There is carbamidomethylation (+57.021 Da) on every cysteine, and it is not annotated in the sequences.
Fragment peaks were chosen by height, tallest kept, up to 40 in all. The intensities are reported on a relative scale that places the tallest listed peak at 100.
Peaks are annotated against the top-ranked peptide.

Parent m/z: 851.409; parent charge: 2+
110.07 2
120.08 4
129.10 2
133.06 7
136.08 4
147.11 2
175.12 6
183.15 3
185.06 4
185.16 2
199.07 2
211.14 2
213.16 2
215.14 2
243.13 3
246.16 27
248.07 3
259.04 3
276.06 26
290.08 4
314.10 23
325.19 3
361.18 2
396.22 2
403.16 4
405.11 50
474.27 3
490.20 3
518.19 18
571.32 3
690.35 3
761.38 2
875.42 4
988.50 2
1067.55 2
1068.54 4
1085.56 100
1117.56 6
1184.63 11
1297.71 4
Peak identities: 175.12 -> y1 +R | 246.16 -> y2 +A | 361.18 -> y3 +D | 474.27 -> y4 +L | 690.35 -> y6 +SE | 761.38 -> y7 +A | 875.42 -> y8 +N | 988.50 -> y9 +L | 1085.56 -> y10 +P | 1184.63 -> y11 +V | 1297.71 -> y12 +L | 276.06 -> b2 +DC | 405.11 -> b3 +E | 518.19 -> b4 +L | 1067.55 -> y10-H2O | 1068.54 -> y10-NH3 | 248.07 -> a2 | 490.20 -> a4 | 183.15 -> internal PL-CO | 185.16 -> internal LV-CO | 211.14 -> internal PL | 213.16 -> internal LV | 215.14 -> internal EL-CO | 243.13 -> internal EL | 290.08 -> internal CE | 325.19 -> internal PLN | 396.22 -> internal PLNA | 403.16 -> internal CEL
Sequence: DCELVPLNASELDAR - almost certain, 99%
Mods: only the fixed ones
Elemental formula: C70H116N20O27S
Calculated mass: 1700.8039 Da
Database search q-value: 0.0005
Observed mass: 1700.803 Da
Order not fixed by the main ion series: D1-C2, S10-E11

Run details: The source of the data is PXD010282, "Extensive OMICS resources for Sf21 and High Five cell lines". The study's record names Spodoptera frugiperda and Trichoplusia ni. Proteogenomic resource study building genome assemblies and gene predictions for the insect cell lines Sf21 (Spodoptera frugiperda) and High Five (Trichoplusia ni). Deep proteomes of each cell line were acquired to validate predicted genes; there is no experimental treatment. The sample: strain: Sf21; material: cells; extract: tryptic peptides, high pH reversed-phase prefractionated; method: MaxQuant Andromeda peak list, HCD FTMS. For digestion, trypsin was used. Fragments with a clear isotope pattern were recalculated as singly charged ions.